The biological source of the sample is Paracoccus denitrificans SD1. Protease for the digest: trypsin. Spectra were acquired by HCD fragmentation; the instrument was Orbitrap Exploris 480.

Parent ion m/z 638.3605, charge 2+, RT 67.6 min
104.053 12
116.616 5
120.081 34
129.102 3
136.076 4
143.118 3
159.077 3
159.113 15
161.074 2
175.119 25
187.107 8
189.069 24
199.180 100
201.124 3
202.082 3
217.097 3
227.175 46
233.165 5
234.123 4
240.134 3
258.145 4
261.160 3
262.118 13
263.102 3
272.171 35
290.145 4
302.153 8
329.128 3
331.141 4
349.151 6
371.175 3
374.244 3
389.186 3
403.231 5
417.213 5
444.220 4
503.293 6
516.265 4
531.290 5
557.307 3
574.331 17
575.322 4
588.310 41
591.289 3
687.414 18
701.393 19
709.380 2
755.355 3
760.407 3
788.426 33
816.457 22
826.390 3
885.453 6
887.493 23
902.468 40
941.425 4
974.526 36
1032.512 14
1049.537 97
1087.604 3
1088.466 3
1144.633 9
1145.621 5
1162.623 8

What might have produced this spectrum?
1. IIFNSLGQLDR (0.90)

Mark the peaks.
120.08 = imm F, 175.12 = y(1), 199.18 = a(2), 201.12 = internal-SL, 202.08 = internal-NS, 227.18 = b(2), 233.17 = internal-IF-CO, 234.12 = internal-FN-CO, 240.13 = internal-SLG-H2O, 258.15 = internal-SLG, 261.16 = internal-IF, 262.12 = internal-FN, 290.15 = y(2), 331.14 = internal-FNS-H2O, 349.15 = internal-FNS, 374.24 = b(3), 403.23 = y(3), 516.27 = y(9)-H2O(2+), 531.29 = y(4), 557.31 = b(5)-H2O, 575.32 = b(5), 588.31 = y(5), 701.39 = y(6), 788.43 = y(7), 902.47 = y(8), 1032.51 = y(9)-NH3, 1049.54 = y(9), 1162.62 = y(10)
Likely co-fragmented peptide: MGLSAELANTLR/2 at m/z 638.34, with 189.07 = b(2), 302.15 = b(3), 389.19 = b(4), 503.29 = y(4), 574.33 = y(5), 687.41 = y(6), 816.46 = y(7), 887.49 = y(8), 974.53 = y(9), 1087.60 = y(10), 1144.63 = y(11)